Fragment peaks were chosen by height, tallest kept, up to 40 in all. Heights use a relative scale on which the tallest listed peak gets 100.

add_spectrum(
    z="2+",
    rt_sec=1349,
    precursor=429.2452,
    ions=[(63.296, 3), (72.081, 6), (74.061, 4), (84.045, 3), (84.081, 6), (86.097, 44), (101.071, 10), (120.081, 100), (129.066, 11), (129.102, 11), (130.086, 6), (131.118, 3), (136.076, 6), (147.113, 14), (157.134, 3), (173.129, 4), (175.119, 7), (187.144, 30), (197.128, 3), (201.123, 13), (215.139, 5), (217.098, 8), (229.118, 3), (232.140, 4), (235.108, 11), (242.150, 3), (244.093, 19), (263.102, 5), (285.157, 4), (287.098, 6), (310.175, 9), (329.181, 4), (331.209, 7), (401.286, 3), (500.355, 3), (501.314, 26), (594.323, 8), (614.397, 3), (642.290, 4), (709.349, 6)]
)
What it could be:
#1 GADIAVVGR [secure, 99%]
Modifications: none
Mass error: -1.0 ppm
Intensity explained: 32%
Protein: Uridine 5'-monophosphate synthase (PSYICH_LOCUS11791, A0A9P0GGE8)
Position in protein: 436-444
Protein's organism: Psylliodes chrysocephalus
Neutral mass: 856.476 Da
Peaks accounted for:
  175.119 y1
  232.140 y2
  331.209 y3
  501.314 y5
  614.397 y6
  129.066 b2
  244.093 b3
  101.071 a2
  72.081 imm(V)
  86.097 imm(L/I)

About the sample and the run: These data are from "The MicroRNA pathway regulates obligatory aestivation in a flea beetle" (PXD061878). Sampled organism(s): Psylliodes chrysocephalus. Whole bodies of four females pooled, urea/thiourea extraction, chloroform/methanol precipitation, trypsin digestion in RapiGest, C18 StageTip cleanup; nano-LC reversed phase on Q Exactive HF, data-dependent top-10 HCD, label-free quantification in MaxQuant. The sample: material: whole body, adult females (pool of 4). Protease for the digest: trypsin. Fragmentation used: HCD.